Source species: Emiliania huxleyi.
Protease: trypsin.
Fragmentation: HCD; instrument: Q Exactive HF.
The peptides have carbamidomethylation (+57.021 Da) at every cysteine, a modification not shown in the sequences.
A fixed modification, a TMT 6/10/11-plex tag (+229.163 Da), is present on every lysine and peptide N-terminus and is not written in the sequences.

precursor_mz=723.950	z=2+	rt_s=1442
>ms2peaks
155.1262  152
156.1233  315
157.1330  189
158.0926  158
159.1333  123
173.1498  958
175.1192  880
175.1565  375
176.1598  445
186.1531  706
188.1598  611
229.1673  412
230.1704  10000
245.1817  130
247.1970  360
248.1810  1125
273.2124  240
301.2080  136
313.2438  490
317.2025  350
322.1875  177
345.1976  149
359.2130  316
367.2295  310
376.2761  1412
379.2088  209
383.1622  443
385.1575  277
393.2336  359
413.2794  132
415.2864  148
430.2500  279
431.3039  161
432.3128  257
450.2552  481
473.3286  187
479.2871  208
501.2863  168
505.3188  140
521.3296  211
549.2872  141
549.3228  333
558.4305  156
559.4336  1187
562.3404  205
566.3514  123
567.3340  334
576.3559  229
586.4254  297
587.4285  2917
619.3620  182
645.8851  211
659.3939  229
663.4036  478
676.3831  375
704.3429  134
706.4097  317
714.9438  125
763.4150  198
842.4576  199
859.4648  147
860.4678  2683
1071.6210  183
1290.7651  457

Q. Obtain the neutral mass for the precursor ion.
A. Take the m/z, subtract 1.00728, multiply what remains by 2, and you get 1445.885 Da.

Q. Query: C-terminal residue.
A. It is lysine (K).

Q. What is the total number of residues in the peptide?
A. Number of residues: 8.

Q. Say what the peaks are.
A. y1 +K = 376.28, y2 +E = 505.32, y3 +G = 562.34, y4 +G = 619.36, y5 +G = 676.38, y6 +S = 763.42, y7 +P = 860.47, b1 +K = 587.43, b7 = 1071.62, y7-H2O = 842.46, a1 = 559.43, precursor-H2O++ = 714.94, tag ion = 230.17

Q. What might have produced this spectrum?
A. KPSGGGEK
Estimated confidence: 0.99

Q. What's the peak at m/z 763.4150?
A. It is y6 at m/z 763.4150: the last 6 residues (SGGGEK), charge 1+.

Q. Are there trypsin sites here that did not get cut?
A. Missed sites: 0.

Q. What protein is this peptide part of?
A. Histone H2B (EMIHUDRAFT_114964, R1ECB0), residues 15 to 22.

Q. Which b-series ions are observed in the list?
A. b1 and b7.